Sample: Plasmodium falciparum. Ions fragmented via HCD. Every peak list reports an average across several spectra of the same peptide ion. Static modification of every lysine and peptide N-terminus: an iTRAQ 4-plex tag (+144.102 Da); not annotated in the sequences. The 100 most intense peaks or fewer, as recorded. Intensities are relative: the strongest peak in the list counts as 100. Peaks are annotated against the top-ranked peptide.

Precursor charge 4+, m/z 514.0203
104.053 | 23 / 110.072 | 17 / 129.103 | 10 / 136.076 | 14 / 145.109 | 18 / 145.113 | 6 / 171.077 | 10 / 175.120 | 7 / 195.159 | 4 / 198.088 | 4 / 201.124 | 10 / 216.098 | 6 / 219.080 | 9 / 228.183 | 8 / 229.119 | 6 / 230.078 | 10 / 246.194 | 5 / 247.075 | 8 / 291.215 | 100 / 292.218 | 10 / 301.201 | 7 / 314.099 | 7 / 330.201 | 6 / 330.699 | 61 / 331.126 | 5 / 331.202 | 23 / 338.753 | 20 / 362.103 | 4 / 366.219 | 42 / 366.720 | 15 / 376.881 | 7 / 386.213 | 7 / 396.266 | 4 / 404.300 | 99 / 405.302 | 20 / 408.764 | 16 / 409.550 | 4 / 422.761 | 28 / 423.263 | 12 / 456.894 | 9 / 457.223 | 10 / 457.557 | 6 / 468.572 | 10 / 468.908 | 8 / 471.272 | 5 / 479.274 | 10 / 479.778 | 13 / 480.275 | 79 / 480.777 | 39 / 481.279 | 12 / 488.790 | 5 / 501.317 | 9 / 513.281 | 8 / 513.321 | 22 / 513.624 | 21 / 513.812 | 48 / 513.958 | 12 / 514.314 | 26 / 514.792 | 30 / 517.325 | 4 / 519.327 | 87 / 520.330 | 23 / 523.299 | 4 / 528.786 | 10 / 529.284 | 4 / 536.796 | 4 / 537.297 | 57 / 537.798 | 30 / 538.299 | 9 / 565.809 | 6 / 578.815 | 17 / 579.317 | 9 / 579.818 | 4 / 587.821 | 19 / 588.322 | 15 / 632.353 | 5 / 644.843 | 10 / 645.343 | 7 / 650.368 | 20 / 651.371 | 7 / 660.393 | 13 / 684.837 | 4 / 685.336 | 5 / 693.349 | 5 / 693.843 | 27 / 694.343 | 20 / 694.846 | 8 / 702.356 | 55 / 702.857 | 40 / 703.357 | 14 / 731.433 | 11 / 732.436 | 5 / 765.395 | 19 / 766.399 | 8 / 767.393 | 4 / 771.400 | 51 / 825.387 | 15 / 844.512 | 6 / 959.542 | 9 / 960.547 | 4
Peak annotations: y1 +K 291.215; y2 +L 404.300; y3 +D 519.327; y4 +M 650.368; y5 +D 765.395; b3 +KQD 660.393; b3(2+) 330.699; b4 +A 731.433; b4(2+) 366.219; b5 +L 844.512; b5(2+) 422.761; b6 +D 959.542; b6(2+) 480.275; b7(2+) +N 537.297; b8(2+) +T 587.821; b9(2+) +N 644.843; b10(2+) +D 702.356; b12(2+) +MD 825.387; y3-H2O 501.317; y4-H2O 632.353; b6-H2O(2+) 471.272; b7-NH3(2+) 528.786; b8-H2O(2+) 578.815; b10-H2O(2+) 693.349; b10-NH3(2+) 693.843; int(NT-H2O) 198.088; int(LD-CO) 201.124; int(NT) 216.098; int(DM-CO) 219.080; int(LD) 229.119; int(DN) 230.078; int(DM) 247.075; int(DNT) 331.126; int(DMD) 362.103; immonium M 104.053; whole tag 145.109; y1+i 292.218; b3(2+)+i 331.202; b4(2+)+i 366.720; y2+i 405.302; b5(2+)+i 423.263; b6(2+)+i 480.777; b6(2+)+2i 481.279; y3+i 520.330; b7-NH3(2+)+i 529.284; b7(2+)+i 537.798; b7(2+)+2i 538.299; b8-H2O(2+)+i 579.317; b8-H2O(2+)+2i 579.818; b8(2+)+i 588.322; b9(2+)+i 645.343; y4+i 651.371; b10-NH3(2+)+i 694.343; b10-NH3(2+)+2i 694.846; b10(2+)+i 702.857; b10(2+)+2i 703.357; b4+i 732.436; y5+i 766.399; y5+2i 767.393; b6+i 960.547
Peptide: KQDALDNTNDMDLK (confidence 99%)
Modifications: only the fixed ones; Molecular formula: C77[13C]9H145N22[15N]3O30S; Cleavages seen: 11 of 13; Species: Plasmodium falciparum; Residues whose order the peaks leave open: K1-D3